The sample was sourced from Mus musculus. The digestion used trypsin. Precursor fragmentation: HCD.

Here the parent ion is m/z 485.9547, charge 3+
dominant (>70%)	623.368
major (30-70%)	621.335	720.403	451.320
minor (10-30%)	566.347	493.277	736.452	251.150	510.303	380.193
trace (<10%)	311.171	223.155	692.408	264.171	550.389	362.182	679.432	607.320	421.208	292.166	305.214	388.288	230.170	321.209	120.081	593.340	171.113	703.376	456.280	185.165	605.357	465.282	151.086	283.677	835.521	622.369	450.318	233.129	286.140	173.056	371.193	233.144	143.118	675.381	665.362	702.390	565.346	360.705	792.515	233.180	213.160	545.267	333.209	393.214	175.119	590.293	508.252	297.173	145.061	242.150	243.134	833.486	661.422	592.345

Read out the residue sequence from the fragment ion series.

A neutral mass of 1454.842 Da follows from the precursor at m/z 485.9547 with charge 3+.

y series (read from the C-terminus; start 19.018, water plus a proton):
y1 451.320: +432.302 = K(+304.21)
y2 566.347: +115.027 = D
y3 623.368: +57.021 = G
y4 736.452: +113.084 = L/I
y5 835.521: +99.069 = V
How far from the last y ion to MH+? 620.33 = an unresolved gap

Reading from the N-terminal end, the b series starts at a proton (1.007):
b2 251.150: +250.143 = a gap that could be H + L/I
b3 380.193: +129.043 = E
b4 493.277: +113.084 = L/I
b5 621.335: +128.058 = Q
b6 720.403: +99.068 = V
b7 833.486: +113.083 = L/I
Taking water and the last b ion from MH+ leaves 604.35 = an unresolved gap

These steps get as far as <gap 250.143>ELQVLGDK[+304.2071], leaving the gaps open. Any L could be I.

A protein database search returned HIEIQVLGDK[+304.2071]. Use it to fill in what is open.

HI accounts for the 250.143 gap (calc. 250.143).
Its calculated mass is 1454.842 Da, and the precursor gives 1454.842.

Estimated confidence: near certain, 99%
Annotated peaks:
y3 623.368
b5 621.335
b6 720.403
y1 451.320
y2 566.347
b4 493.277
y4 736.452
b2 251.150
b3 380.193
b5 2+ 311.171
a2 223.155
a6 692.408
b3-H2O 362.182
tag ion 305.214
a5 593.340
int. LG 171.113
b6-NH3 703.376
int. VL-CO 185.165
y3-H2O 605.357
a4 465.282
y2 2+ 283.677
y5 835.521
int. LGD 286.140
int. GD 173.056
int. EIQ 371.193
int. LG-CO 143.118
b6-H2O 702.390
b6 2+ 360.705
int. VL 213.160
int. GD-CO 145.061
int. IQ 242.150
int. IE 243.134
b7 833.486